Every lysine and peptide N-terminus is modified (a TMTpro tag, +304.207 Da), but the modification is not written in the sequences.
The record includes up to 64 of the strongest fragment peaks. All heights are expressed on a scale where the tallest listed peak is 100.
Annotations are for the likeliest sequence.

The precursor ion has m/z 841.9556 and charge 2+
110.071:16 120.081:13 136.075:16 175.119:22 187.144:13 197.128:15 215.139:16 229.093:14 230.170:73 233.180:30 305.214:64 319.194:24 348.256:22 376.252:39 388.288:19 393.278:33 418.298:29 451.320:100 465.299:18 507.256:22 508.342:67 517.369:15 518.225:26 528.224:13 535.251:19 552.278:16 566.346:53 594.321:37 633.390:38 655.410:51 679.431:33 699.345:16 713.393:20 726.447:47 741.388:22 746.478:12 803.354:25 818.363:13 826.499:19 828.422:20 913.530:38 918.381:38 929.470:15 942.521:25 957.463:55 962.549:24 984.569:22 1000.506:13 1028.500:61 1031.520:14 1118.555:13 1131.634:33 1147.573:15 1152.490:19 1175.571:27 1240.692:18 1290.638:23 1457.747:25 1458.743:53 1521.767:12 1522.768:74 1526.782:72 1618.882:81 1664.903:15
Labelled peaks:
- y1 +K, 451.320
- y2 +G, 508.342
- y3 +F, 655.410
- y4 +A, 726.447
- y6 +SE, 942.521
- b1 +A, 376.252
- b2 +W(+31.99), 594.321
- b3 +F, 741.388
- b4 +S, 828.422
- b5 +E, 957.463
- b6 +A, 1028.500
- b7 +F, 1175.571
- y8-NH3, 1290.638
- a1, 348.256
- a3, 713.393
- a5, 929.470
- a6, 1000.506
- a7, 1147.573
- immonium F, 120.081
- cleaved tag, 305.214
Peptide: AW(+31.99)FSEAFGK - fairly confident
Formula: C67[13C]14H117N13[15N]4O21
Mass error: +0.3 ppm
Matched intensity: 38%
Bond coverage: 8 of 8
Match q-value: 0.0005
Protein match: Apolipoprotein C-I (Apoc1, P34928)
Species: Mus musculus
Residues the ladder does not order: none

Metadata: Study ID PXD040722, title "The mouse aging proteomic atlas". The origin of the sample is Mus musculus. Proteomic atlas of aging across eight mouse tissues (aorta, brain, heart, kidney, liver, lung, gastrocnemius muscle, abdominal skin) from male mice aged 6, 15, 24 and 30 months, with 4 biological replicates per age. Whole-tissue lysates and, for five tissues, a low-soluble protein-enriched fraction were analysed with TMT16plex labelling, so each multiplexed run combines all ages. Recorded for this sample: strain: C57BL/6J; genotype: wild type; mixed in run: ages 6, 15, 24 and 30 months. Digestion: trypsin. Instrument of acquisition: Orbitrap Fusion Lumos.